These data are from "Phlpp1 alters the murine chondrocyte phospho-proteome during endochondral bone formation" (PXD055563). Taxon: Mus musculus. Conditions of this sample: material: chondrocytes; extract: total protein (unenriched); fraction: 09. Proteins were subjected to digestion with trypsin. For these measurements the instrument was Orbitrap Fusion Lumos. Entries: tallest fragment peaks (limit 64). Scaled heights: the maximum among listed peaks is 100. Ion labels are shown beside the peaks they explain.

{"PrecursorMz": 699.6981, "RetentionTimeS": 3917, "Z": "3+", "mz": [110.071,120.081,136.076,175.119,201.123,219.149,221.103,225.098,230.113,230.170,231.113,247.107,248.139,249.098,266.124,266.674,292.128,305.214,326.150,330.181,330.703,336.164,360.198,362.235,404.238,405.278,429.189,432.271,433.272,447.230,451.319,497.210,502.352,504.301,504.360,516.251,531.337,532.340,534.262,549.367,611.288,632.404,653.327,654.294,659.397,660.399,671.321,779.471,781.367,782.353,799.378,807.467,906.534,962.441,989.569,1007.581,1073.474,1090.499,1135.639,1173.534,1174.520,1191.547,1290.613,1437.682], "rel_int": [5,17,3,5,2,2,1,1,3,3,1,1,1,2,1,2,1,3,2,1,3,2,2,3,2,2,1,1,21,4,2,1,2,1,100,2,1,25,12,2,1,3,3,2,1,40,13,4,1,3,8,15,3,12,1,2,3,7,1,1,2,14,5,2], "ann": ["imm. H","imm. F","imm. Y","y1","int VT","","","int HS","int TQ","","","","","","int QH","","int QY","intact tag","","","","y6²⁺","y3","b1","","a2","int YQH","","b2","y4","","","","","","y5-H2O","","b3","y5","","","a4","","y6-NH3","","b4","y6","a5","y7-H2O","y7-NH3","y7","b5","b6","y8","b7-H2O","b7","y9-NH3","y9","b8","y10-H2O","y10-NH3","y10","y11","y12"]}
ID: (tmtpro)-GAVQFVTQYQHSSGQR - 99%
PTMs: a TMTpro tag on the N-terminus
Chemical formula: C85[13C]7H142N26[15N]2O28
Calculated monoisotopic mass: 2096.0724 Da
Mass error: +0.0 ppm
Species: Mus musculus
Neutral mass: 2096.072 Da